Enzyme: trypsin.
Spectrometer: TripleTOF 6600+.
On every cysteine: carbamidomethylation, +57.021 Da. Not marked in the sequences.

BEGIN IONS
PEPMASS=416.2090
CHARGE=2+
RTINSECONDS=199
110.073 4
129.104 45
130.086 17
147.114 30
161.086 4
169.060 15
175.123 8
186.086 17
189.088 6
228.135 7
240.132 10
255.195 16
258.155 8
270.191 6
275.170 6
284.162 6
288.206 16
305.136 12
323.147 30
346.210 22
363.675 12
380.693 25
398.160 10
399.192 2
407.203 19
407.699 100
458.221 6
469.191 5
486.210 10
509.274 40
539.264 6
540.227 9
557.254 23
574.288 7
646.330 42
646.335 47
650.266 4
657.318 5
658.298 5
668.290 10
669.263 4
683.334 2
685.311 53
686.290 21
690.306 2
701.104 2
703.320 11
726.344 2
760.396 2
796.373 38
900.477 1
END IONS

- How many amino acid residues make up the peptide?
  Number of residues: 7.

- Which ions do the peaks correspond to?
  110.073 (imm H), 129.104 (y1-H2O+), 130.086 (y1-NH3+), 147.114 (y1+), 169.060 (b2-NH3+), 186.086 (b2+), 275.170 (y2+), 305.136 (b3-H2O+), 323.147 (b3+), 346.210 (y3+), 380.693 (y6++), 407.203 (prec-H2O++), 407.699 (prec-NH3++), 469.191 (b4-NH3+), 486.210 (b4+), 509.274 (y4+), 540.227 (b5-NH3+), 557.254 (b5+), 646.330 (y5+), 668.290 (b6-NH3+), 685.311 (b6+)

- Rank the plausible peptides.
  {"ANHYAQK": "99%"}